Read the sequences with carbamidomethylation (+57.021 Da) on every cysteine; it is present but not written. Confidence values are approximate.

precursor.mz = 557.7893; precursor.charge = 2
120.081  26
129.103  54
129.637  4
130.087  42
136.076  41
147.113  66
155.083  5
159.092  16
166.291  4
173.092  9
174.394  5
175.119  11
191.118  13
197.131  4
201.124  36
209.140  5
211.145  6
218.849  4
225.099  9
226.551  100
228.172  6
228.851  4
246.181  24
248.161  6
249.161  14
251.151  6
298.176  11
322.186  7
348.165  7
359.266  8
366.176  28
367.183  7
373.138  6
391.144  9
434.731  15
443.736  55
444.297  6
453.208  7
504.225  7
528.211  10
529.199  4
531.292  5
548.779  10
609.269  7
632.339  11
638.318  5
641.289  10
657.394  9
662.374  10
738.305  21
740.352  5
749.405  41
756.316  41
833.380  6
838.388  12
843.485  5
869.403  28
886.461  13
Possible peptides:
1. DLHSSSEIVK (0.99)
Modified residues: none
Formula: C47H79N13O18
Matched intensity: 57%
Observed mass: 1113.564 Da
Order not fixed by the main ion series: D1-L2, S5-E7
Annotated peaks: 129.10 -> y1-H2O, 130.09 -> y1-NH3, 147.11 -> y1, 201.12 -> a2, 225.10 -> int. HS, 228.17 -> y2-H2O, 246.18 -> y2, 251.15 -> int. LH, 348.17 -> b3-H2O, 359.27 -> y3, 366.18 -> b3, 391.14 -> int. SSSE, 434.73 -> y8-H2O^2, 443.74 -> y8^2, 453.21 -> b4, 548.78 -> parent-H2O^2, 609.27 -> b6-H2O, 662.37 -> y6, 738.31 -> b7-H2O, 749.41 -> y7, 756.32 -> b7, 869.40 -> b8, 886.46 -> y8

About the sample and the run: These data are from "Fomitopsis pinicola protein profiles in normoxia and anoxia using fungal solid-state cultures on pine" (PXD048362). This sample is of Fomitopsis pinicola origin. Cleavage enzyme: trypsin. Instrument = Orbitrap Exploris 480.